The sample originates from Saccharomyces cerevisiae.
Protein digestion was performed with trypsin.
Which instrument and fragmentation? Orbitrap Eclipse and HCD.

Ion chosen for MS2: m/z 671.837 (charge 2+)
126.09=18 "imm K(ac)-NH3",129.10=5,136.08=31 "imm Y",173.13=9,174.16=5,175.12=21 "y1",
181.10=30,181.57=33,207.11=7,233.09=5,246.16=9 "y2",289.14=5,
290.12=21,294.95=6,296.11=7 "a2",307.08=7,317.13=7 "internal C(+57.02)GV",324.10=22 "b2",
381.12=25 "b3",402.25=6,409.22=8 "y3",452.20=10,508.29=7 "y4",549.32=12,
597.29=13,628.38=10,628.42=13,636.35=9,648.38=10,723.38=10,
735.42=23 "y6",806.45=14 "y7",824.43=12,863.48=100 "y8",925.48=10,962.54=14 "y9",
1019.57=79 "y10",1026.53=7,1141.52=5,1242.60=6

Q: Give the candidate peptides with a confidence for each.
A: YC(+57.02)GVGAGK(+42.01)VYAR
Posterior probability: 99%

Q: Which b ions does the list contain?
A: b2 and b3.

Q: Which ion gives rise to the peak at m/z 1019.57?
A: The peak at m/z 1019.57 is the ion y10, which here means the last 10 residues (GVGAGKVYAR), charge 1+.

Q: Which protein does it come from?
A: Glutamine synthetase (GLN1, P32288), residues 159 to 170.

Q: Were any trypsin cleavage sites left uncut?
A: No site was missed.